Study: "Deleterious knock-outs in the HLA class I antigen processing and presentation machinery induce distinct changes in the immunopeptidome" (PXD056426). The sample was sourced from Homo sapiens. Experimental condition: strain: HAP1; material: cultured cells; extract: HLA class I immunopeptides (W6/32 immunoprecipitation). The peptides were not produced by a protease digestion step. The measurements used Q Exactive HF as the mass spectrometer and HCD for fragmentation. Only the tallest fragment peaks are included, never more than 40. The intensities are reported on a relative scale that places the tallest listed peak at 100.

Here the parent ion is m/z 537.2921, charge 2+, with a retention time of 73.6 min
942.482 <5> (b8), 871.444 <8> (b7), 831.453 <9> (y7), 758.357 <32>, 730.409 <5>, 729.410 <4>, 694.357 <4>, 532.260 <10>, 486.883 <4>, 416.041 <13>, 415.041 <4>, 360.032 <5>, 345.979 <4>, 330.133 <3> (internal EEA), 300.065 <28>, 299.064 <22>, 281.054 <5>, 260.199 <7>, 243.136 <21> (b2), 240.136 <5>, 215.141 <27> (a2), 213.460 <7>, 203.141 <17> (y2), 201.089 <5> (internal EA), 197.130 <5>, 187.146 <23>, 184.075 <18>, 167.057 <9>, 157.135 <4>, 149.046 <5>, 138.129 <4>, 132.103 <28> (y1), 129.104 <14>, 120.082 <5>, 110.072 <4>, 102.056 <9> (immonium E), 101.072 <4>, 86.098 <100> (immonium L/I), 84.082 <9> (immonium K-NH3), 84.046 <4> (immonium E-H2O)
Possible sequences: {"LEKLEEEAL": "toss-up"}